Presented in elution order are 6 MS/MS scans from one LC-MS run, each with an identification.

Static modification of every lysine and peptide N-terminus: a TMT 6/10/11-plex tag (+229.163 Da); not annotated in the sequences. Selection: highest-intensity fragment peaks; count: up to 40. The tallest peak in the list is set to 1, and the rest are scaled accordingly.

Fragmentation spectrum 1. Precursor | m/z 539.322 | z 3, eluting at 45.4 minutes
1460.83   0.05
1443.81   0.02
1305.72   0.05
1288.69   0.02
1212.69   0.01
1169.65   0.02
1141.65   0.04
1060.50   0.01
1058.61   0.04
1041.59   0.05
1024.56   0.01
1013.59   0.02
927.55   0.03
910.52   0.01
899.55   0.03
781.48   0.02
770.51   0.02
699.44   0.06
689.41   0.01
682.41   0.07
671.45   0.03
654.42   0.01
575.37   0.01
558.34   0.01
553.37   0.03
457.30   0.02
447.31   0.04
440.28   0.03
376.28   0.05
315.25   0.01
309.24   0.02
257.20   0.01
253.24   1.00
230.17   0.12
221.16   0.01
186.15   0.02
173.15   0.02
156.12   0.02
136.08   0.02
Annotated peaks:
mz,ion
376.28,y1
447.31,y2
575.37,y3
689.41,y4
699.44,b4
927.55,b6
1041.59,b7
1169.65,b8
558.34,y3-17
440.28,b2-17
553.37,b3-17
682.41,b4-17
781.48,b5-17
910.52,b6-17
1024.56,b7-17
899.55,a6
1013.59,a7
1141.65,a8
230.17,whole tag
Suggested sequence: ARLEVENQAK
Confidence in the match: secure
Formula: C64[13C]8H124N18[15N]2O21
Calculated mass: 1614.9459 Da
Measured neutral mass: 1614.944 Da
Residues the ladder does not order: A1-E4, V5-E6

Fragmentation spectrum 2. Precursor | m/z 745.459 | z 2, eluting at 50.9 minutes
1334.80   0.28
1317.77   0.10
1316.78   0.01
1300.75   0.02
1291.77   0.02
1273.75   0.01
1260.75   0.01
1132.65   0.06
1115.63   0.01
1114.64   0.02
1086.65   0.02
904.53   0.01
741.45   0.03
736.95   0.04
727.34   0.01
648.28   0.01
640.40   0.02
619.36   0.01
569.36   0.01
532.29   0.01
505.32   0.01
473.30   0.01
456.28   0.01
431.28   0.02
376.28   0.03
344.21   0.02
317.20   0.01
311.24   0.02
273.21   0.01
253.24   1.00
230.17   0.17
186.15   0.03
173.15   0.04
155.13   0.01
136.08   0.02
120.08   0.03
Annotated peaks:
mz,ion
376.28,y1
505.32,y2
619.36,y3
904.53,y6
317.20,b1
473.30,b2
1114.64,b8
456.28,b2-17
569.36,b3-17
640.40,b4-17
741.45,b5-17
736.95,precursor-17^2
230.17,whole tag
Suggested sequence: SRLATLNEK
Confidence in the match: probable
Formula: C59[13C]8H118N16[15N]2O19
Calculated mass: 1488.9030 Da
Measured neutral mass: 1488.903 Da
Residues the ladder does not order: A4-L6

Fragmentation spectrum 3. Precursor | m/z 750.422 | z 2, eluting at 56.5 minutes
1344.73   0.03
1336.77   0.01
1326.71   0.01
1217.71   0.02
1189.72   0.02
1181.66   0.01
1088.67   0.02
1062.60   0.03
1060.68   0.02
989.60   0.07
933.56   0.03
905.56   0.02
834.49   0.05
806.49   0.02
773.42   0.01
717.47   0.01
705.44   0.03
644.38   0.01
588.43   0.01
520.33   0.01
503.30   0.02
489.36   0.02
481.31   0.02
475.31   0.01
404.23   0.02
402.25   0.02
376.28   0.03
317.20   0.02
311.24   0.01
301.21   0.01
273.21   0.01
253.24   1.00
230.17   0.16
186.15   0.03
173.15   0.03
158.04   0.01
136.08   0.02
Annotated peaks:
mz,ion
376.28,y1
301.21,b1
402.25,b2
644.38,b4
773.42,b5
273.21,a1
136.08,immonium Y
230.17,whole tag
Suggested sequence: ATIEETYSK
Confidence in the match: probable
Formula: C61[13C]8H112N12[15N]2O22
Calculated mass: 1498.8285 Da
Measured neutral mass: 1498.829 Da
Residues the ladder does not order: I3-E4, T6-S8

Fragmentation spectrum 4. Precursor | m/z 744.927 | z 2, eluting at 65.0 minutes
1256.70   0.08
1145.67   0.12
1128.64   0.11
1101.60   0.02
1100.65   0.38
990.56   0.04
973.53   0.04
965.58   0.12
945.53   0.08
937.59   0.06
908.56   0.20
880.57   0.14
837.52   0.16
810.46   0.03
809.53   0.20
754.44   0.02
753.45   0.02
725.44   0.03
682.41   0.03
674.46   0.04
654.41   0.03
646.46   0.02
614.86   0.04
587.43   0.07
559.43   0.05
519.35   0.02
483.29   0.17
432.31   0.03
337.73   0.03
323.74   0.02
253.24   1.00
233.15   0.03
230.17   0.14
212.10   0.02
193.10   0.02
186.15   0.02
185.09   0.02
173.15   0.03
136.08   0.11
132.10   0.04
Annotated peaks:
mz,ion
132.10,y1
233.15,y2
587.43,b1
674.46,b2
837.52,b3
908.56,b4
965.58,b5
483.29,b5^2
1128.64,b6
1256.70,b7
559.43,a1
646.46,a2
809.53,a3
880.57,a4
937.59,a5
1100.65,a6
136.08,immonium Y
230.17,whole tag
Suggested sequence: KSYAGYQTL
Confidence in the match: secure
Formula: C63[13C]8H111N13[15N]2O19
Calculated mass: 1487.8390 Da
Measured neutral mass: 1487.839 Da
Residues the ladder does not order: none

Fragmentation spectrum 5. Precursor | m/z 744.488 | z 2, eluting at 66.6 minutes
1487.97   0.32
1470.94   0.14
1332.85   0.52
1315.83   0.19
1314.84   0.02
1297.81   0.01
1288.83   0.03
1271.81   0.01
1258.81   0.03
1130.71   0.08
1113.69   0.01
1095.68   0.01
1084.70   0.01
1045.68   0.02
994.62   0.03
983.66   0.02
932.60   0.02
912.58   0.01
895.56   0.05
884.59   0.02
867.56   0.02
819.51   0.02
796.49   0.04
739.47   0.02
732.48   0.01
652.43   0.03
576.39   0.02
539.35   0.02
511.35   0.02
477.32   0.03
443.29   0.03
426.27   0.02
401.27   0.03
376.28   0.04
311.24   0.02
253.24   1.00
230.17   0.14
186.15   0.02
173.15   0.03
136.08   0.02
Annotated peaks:
mz,ion
376.28,y1
477.32,y2
576.39,y3
732.48,y5
819.51,y6
932.60,y7
1045.68,y8
443.29,b2
912.58,b7
426.27,b2-17
539.35,b3-17
652.43,b4-17
739.47,b5-17
796.49,b6-17
895.56,b7-17
994.62,b8-17
1095.68,b9-17
884.59,a7
1487.97,precursor
230.17,whole tag
Suggested sequence: GRILSGVVTK
Confidence in the match: probable
Formula: C61[13C]8H124N16[15N]2O17
Calculated mass: 1486.9601 Da
Measured neutral mass: 1486.961 Da
Residues the ladder does not order: G1-R2, G6-V7

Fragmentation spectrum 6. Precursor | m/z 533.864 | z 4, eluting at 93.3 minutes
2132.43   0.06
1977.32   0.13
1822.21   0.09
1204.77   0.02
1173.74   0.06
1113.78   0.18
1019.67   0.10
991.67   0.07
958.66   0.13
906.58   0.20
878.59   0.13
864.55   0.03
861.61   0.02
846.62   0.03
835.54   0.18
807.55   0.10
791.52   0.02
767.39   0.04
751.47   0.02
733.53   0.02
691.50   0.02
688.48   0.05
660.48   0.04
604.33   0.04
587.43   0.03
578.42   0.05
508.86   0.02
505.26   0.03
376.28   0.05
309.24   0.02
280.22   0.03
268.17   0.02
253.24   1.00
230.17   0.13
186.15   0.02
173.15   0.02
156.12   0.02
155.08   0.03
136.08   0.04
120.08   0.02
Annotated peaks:
mz,ion
376.28,y1
733.53,y2
846.62,y3
508.86,y5^2
1113.78,y6
587.43,b1
688.48,b2
835.54,b3
906.58,b4
1019.67,b5
1173.74,b7
660.48,a2
807.55,a3
878.59,a4
991.67,a5
2132.43,precursor
268.17,internal LPG
120.08,immonium F
230.17,whole tag
Suggested sequence: KTFALPGIIKK
Confidence in the match: secure
Formula: C91[13C]16H182N18[15N]4O21
Calculated mass: 2131.4268 Da
Measured neutral mass: 2131.427 Da
Residues the ladder does not order: none

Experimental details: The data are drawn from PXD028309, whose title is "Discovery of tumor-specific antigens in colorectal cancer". Source organism: Homo sapiens. CHAPS lysis, W6/32 anti-HLA class I immunoprecipitation of MHC I peptides, TMT labeling (TMT6plex cell lines, TMT10plex tissues), C18 desalting; nanoLC C18 106-min gradient, Orbitrap Exploris 480 positive mode DDA top20. Sample conditions: material: colon tissue (tumor and matched normal adjacent tissue); clinical group: colorectal cancer patient; extract: MHC class I immunoprecipitation (W6/32); tmt channels: normal adjacent tissue (126) and tumor (127N). Proteins were proteolysed with trypsin. Acquisition instrument: Orbitrap Exploris 480.